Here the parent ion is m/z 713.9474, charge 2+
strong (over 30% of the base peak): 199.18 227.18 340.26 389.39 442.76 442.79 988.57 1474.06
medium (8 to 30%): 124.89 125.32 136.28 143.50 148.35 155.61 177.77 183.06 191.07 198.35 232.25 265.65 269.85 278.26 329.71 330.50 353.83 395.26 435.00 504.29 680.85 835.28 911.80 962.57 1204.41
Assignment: ILLVSIEGTQLLK
Probability: 0.90
Intensity explained: 31%; Cleavages seen: 3 of 12; Precursor neutral mass: 1425.880 Da
Matched peaks: 199.18: a2, 227.18: b2, 340.26: b3, 442.76: y8-NH3 2+, 988.57: y9

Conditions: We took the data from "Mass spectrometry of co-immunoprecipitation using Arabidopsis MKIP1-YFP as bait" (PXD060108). Sample species: Arabidopsis thaliana. Sample conditions: strain: Col-0; extract: anti-YFP co-immunoprecipitate. Protein cleavage by trypsin. The mass spectrometer was Q Exactive. Multiply charged fragments may be listed at their singly charged m/z, since the data were charge-deconvoluted.